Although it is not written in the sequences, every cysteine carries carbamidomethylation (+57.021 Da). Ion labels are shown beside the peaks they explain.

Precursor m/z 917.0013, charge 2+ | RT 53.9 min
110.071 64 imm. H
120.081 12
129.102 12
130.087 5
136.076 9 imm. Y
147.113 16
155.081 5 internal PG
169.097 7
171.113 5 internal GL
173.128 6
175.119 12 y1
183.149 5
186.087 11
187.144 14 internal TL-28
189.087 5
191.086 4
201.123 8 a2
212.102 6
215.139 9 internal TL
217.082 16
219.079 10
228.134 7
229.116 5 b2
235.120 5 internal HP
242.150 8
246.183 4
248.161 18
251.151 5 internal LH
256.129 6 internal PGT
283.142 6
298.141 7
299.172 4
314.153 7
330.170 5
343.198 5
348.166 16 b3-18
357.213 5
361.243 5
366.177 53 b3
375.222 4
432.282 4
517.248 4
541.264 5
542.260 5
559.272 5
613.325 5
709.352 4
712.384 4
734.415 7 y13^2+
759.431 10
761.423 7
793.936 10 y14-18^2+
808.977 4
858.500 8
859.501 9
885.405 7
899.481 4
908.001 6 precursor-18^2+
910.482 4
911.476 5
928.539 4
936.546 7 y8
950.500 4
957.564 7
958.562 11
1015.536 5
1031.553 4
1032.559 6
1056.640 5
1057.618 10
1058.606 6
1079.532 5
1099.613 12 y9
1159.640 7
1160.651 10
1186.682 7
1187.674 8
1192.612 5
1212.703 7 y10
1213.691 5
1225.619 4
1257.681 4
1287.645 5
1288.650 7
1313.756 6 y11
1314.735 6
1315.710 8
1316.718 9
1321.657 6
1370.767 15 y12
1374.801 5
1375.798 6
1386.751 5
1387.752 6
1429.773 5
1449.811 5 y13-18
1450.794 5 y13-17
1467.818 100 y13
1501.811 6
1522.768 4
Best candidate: DLHPGTLYTLTLYGLR, 99%
Mods: none | Calculated mass: 1831.9832 Da | Precursor mass error: +2.6 ppm | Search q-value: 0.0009 | Order not shown by the fragments: D1-L2, T9-L15

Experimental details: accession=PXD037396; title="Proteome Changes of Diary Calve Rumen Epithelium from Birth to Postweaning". Sample organism: Bos taurus. Protease for the digest: trypsin. Peptides were fragmented with HCD and the spectra were recorded on Q Exactive HF.